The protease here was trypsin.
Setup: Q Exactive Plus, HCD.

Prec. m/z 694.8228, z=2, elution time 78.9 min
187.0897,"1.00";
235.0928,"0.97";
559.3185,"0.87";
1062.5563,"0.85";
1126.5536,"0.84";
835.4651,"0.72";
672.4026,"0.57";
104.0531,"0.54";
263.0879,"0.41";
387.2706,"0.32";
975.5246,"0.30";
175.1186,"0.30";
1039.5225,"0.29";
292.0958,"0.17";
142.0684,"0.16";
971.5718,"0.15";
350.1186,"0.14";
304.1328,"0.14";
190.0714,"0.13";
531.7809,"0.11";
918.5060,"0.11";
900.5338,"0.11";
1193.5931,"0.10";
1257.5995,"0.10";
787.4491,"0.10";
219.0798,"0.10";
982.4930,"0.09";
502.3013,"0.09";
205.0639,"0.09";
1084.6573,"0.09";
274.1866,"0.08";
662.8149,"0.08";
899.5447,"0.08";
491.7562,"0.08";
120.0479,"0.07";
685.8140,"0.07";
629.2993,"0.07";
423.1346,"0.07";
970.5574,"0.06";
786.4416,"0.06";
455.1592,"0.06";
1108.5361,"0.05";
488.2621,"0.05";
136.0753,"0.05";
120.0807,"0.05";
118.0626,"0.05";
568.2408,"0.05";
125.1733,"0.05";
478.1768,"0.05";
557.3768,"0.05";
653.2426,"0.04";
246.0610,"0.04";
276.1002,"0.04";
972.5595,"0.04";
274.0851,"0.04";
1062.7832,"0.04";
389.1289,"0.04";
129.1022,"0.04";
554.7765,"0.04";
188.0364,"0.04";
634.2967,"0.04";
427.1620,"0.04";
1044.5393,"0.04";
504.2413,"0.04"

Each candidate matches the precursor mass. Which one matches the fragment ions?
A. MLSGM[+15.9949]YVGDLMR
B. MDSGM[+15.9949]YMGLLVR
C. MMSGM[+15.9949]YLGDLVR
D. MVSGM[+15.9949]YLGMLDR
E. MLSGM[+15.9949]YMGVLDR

The answer is MMSGM[+15.9949]YLGDLVR, option C. b and y ions matched in the spectrum: 3 for A, 6 for B, 15 for C, 3 for D and 5 for E.

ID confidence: 99%
Peaks accounted for:
y1: 175.1186
y2: 274.1866
y3: 387.2706
y4: 502.3013
y5: 559.3185
y6: 672.4026
y7: 835.4651
y8: 982.4930
y8^2: 491.7562
y9: 1039.5225
y10: 1126.5536
y11: 1257.5995
y11^2: 629.2993
b2: 263.0879
b3: 350.1186
y8-CH4SO: 918.5060
y9-CH4SO: 975.5246
y10-CH4SO: 1062.5563
y10-H2O: 1108.5361
y10-H2O^2: 554.7765
y11-CH4SO: 1193.5931
b4-H2O: 389.1289
b6-CH4SO: 653.2426
a2: 235.0928
parent-H2O^2: 685.8140
int GM[+15.9949]: 205.0639
int MS: 219.0798
int SGM[+15.9949]-H2O: 274.0851
int MSG: 276.1002
int SGM[+15.9949]: 292.0958
int MSGM[+15.9949]: 423.1346
int SGM[+15.9949]Y: 455.1592
imm(M): 104.0531
imm(Y): 136.0753